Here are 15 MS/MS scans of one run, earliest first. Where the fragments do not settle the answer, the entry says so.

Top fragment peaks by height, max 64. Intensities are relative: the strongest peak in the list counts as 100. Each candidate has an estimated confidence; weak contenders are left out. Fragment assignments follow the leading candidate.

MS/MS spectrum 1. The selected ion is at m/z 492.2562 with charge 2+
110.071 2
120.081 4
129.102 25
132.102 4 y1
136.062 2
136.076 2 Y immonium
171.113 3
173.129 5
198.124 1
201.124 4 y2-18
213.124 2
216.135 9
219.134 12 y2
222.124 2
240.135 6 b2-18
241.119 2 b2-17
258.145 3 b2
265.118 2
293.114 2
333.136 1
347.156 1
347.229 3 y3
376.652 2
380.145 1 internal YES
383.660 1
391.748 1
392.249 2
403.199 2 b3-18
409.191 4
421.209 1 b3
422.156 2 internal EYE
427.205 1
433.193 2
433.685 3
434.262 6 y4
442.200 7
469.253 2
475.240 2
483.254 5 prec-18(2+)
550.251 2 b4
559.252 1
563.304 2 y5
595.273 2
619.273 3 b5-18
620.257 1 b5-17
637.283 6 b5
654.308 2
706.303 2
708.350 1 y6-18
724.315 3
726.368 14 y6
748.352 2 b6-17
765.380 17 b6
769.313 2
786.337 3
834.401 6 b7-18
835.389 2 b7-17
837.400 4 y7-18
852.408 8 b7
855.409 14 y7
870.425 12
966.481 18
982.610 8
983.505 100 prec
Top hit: KEYESKSL (secure)
Precursor mass error: +0.7 ppm; Cleavages seen: 7 of 7; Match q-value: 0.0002; Protein: Nuclear pore complex protein Nup98-Nup96 (NUP98, P52948)

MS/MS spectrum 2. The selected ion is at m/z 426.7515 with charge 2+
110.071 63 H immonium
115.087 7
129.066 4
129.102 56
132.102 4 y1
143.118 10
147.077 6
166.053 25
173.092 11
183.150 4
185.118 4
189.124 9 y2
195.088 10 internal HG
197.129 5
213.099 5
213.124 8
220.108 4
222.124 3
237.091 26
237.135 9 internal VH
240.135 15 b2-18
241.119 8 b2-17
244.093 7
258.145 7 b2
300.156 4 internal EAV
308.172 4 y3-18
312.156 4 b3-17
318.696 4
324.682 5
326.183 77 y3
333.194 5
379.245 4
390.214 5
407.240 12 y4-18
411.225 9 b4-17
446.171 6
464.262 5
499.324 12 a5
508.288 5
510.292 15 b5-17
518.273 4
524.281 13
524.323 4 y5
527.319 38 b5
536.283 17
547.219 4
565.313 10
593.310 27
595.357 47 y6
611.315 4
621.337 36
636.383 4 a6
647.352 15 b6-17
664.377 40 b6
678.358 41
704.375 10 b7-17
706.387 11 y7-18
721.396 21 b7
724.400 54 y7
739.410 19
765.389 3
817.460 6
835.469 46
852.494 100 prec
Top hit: KEAVVHGL (secure)
Precursor mass error: +2.3 ppm; Cleavages seen: 6 of 7; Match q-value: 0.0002; Protein: Long-chain-fatty-acid--CoA ligase 4 (ACSL4, O60488)

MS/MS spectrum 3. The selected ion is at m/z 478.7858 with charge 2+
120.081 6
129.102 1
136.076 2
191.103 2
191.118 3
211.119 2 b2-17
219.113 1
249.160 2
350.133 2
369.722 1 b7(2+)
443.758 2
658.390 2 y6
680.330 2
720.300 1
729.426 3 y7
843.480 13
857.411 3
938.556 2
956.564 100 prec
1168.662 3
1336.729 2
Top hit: ARAPSVRSL (probable)
Precursor mass error: +0.8 ppm; Cleavages seen: 3 of 8; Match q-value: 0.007; Protein: Plakophilin-3 (PKP3, Q9Y446)

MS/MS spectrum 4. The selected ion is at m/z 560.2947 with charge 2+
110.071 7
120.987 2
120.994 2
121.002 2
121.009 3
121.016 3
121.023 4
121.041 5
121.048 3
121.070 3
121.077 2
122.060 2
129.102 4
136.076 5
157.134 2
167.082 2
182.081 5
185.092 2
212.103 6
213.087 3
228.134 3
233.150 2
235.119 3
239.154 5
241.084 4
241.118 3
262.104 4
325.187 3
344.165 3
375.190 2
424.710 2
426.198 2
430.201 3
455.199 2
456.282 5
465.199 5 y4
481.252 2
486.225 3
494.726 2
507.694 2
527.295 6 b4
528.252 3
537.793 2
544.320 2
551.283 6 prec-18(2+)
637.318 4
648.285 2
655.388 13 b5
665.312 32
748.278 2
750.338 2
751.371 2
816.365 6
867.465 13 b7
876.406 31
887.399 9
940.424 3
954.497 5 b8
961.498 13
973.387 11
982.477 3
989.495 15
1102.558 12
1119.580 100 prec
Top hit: RELQKPDSF (probable)
Precursor mass error: +2.5 ppm; Cleavages seen: 4 of 8; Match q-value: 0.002; Protein: GDH/6PGL endoplasmic bifunctional protein (H6PD, O95479)

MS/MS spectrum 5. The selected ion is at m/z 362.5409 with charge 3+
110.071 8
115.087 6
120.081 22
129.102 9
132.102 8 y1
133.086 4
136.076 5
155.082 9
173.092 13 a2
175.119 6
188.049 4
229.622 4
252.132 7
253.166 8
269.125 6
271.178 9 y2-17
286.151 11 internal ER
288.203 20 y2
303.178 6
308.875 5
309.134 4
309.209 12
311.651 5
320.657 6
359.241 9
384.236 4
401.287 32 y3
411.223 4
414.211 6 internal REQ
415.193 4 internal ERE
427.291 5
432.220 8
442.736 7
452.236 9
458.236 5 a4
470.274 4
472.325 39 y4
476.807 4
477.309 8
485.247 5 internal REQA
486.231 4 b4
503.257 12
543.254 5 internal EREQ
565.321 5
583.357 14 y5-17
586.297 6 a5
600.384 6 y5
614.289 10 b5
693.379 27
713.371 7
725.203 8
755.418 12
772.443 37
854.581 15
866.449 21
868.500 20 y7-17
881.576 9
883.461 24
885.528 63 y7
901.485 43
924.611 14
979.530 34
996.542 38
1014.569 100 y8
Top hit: AEREQALRL (uncertain); or KDQNQALRL (uncertain)

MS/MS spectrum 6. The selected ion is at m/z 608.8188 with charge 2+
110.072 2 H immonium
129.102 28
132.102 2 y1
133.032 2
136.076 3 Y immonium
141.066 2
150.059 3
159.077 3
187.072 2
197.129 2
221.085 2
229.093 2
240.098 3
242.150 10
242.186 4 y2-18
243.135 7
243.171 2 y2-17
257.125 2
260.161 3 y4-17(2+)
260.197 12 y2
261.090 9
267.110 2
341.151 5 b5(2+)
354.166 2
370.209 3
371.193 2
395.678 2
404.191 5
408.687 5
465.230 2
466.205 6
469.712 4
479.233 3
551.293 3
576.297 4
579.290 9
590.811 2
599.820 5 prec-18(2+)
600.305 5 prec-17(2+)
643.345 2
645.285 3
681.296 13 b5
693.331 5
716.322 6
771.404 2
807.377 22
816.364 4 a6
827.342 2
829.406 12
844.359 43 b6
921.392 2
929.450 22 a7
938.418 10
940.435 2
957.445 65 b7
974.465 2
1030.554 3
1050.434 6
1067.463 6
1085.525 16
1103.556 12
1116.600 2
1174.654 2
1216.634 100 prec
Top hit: REHEEYLKL (probable)
Precursor mass error: -1.4 ppm; Cleavages seen: 4 of 8; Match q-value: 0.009; Protein: DDRGK domain-containing protein 1 (DDRGK1, Q96HY6)
Apparently also in the isolation window: GEDSKQALQQL (2+), giving 187.07 = b2 | 645.29 = b6 | 716.32 = b7 | 829.41 = b8 | 1030.55 = y9 | 1085.53 = b10

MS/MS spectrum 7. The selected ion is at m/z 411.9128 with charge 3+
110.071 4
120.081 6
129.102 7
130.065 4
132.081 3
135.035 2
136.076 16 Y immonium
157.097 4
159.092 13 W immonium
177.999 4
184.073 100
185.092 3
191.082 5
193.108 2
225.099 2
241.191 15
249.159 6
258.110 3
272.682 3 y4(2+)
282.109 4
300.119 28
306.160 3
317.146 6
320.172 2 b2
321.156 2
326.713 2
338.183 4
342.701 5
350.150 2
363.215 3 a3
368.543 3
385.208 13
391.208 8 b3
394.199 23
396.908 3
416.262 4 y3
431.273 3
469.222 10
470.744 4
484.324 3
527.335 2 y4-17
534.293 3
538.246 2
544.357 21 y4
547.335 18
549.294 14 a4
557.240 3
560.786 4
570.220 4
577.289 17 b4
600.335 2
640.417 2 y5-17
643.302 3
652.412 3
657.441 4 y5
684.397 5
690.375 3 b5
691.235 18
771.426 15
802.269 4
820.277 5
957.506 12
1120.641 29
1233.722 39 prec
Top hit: RYAWIKRQL (secure)
Precursor mass error: +1.9 ppm; Cleavages seen: 5 of 8; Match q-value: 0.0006; Protein: Vacuolar protein sorting-associated protein 53 homolog (VPS53, Q5VIR6)
Apparently also in the isolation window: LYWSHPRKF (3+), giving 547.34 = y4 | 684.40 = y5 | 771.43 = y6 | 957.51 = y7

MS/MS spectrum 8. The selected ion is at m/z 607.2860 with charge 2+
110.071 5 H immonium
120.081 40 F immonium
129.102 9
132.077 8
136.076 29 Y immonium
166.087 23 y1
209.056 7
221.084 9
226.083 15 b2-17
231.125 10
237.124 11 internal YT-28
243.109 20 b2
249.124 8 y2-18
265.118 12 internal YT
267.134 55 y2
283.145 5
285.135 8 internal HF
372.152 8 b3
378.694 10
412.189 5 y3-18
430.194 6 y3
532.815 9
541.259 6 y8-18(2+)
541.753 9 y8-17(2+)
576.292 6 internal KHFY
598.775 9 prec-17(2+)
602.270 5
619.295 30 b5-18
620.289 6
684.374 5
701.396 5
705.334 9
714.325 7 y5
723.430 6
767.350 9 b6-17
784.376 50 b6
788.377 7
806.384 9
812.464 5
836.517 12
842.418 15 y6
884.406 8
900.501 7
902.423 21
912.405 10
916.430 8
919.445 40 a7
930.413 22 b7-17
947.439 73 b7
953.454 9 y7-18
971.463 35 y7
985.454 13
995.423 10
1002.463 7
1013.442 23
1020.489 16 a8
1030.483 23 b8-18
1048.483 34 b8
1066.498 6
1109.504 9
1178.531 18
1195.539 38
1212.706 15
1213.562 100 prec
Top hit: NQEKHFYTF (secure)
Precursor mass error: +0.9 ppm; Cleavages seen: 6 of 8; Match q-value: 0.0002; Protein: Exosome complex exonuclease RRP44 (DIS3, Q9Y2L1)

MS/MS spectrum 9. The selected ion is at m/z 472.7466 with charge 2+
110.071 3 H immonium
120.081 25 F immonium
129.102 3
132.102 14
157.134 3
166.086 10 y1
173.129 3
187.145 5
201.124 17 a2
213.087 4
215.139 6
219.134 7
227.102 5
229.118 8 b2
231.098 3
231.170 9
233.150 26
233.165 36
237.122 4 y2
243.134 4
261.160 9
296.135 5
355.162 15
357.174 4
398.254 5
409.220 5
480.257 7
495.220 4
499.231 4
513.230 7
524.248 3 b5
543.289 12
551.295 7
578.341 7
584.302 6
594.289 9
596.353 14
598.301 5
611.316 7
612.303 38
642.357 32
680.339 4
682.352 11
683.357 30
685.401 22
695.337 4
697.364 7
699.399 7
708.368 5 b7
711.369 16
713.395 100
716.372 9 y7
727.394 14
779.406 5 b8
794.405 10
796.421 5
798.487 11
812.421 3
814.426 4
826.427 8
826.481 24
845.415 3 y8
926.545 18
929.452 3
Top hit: VETGHLAAF (probable)
Precursor mass error: +2.4 ppm; Cleavages seen: 5 of 8; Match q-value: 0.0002; Protein: Protein RRP5 homolog (PDCD11, Q14690)

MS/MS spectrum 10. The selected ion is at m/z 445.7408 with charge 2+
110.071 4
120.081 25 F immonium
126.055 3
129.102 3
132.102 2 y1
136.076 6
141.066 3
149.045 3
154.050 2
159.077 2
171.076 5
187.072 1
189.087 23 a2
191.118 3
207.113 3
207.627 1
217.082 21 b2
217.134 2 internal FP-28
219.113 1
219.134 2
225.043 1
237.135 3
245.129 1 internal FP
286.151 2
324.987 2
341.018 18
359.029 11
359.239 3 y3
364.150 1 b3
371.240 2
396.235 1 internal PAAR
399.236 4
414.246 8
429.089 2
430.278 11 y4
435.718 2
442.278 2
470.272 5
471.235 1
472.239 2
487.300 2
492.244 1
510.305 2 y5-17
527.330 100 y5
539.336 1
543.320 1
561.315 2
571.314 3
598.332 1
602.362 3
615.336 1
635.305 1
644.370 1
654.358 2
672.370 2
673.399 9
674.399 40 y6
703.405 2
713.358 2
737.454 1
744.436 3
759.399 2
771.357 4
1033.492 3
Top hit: SEFPAARL (secure)
Precursor mass error: +1.4 ppm; Cleavages seen: 5 of 7; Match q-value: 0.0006; Protein: BCL-6 corepressor (BCOR, Q6W2J9)

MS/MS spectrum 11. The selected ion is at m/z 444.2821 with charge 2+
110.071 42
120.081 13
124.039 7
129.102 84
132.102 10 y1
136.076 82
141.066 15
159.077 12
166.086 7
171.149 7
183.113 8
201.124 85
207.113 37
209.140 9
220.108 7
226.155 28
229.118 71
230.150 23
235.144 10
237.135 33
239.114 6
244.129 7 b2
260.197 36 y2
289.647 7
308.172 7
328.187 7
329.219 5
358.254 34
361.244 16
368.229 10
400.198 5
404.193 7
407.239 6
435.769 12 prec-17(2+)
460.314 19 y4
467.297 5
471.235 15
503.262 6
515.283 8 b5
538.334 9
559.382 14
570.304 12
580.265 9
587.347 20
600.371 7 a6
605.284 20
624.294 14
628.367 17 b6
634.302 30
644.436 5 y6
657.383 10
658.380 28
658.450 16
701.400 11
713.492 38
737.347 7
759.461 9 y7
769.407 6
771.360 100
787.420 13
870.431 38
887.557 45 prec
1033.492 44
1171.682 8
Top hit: KDALSIKL (probable)
Precursor mass error: +1.0 ppm; Cleavages seen: 6 of 7; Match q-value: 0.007; Protein: Structural maintenance of chromosomes protein 4 (SMC4, Q9NTJ3)
Apparently also in the isolation window: GEYAVHVL (2+), giving 368.23 = y3 | 467.30 = y4 | 538.33 = y5 | 701.40 = y6

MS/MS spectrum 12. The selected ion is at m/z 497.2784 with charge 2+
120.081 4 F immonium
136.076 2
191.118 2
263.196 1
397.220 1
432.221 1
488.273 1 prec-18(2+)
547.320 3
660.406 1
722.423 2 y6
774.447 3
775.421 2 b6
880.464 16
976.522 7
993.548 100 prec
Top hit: RDFSIRSL (probable)
Precursor mass error: +1.9 ppm; Cleavages seen: 2 of 7; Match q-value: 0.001

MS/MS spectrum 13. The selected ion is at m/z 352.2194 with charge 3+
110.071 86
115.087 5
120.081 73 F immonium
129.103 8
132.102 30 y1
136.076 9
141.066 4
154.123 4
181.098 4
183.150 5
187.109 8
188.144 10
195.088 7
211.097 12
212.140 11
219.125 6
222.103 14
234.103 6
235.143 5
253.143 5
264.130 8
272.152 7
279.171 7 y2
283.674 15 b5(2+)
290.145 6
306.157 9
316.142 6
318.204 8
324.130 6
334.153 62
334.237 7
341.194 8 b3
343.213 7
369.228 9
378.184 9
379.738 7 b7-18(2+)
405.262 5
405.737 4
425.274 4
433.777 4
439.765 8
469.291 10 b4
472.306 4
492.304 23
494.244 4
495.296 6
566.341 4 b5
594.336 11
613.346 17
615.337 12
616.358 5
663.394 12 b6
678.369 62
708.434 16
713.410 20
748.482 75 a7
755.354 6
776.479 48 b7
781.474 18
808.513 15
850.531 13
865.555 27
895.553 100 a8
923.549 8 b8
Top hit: SPRKPPLFL (secure)
Precursor mass error: +2.7 ppm; Cleavages seen: 6 of 8; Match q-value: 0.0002; Protein: Rhotekin-2 (RTKN2, Q8IZC4)

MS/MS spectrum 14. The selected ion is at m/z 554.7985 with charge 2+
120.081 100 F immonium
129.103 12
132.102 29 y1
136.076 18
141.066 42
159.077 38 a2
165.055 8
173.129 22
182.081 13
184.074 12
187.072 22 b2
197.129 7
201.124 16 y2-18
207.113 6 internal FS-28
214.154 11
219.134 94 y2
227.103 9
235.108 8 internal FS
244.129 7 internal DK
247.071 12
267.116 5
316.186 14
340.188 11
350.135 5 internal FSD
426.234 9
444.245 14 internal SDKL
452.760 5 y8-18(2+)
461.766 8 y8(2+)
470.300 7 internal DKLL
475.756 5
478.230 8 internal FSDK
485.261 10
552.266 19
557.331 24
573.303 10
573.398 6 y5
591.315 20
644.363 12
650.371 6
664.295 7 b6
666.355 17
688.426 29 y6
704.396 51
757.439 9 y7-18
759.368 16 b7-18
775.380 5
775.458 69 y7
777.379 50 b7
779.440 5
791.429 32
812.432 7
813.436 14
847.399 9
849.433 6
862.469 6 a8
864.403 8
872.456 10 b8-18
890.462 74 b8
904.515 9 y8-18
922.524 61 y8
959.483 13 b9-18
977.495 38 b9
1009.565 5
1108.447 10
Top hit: GEFSDKLLSL (secure)
Precursor mass error: +1.1 ppm; Cleavages seen: 8 of 9; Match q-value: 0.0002; Protein: Tripartite motif-containing protein 26 (TRIM26, Q12899)

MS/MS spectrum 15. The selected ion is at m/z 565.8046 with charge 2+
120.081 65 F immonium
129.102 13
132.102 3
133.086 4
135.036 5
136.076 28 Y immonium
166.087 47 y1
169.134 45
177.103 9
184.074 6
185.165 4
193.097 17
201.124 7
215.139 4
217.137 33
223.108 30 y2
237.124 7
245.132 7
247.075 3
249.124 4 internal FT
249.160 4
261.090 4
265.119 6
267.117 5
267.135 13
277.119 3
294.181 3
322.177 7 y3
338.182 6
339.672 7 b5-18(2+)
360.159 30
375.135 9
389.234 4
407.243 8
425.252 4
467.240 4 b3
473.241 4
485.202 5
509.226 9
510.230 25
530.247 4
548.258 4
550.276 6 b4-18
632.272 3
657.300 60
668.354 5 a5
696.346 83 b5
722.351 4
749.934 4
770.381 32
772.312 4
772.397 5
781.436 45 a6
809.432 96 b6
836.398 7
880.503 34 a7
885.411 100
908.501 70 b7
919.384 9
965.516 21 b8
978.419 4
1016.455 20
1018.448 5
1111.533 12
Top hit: RYFTQIVGF (secure)
Precursor mass error: +2.3 ppm; Cleavages seen: 5 of 8; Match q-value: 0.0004; Protein: Exocyst complex component 6 (EXOC6, Q8TAG9)

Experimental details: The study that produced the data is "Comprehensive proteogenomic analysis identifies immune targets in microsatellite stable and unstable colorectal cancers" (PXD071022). The specimen is from Homo sapiens. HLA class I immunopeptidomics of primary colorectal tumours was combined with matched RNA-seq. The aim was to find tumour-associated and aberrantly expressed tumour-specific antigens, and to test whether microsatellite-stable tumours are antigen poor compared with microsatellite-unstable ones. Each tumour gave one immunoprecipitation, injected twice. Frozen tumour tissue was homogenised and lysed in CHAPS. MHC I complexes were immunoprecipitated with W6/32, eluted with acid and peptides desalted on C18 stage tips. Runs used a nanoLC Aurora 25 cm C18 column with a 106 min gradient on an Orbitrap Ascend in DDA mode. Protease: none. MS/MS acquired on Orbitrap Ascend.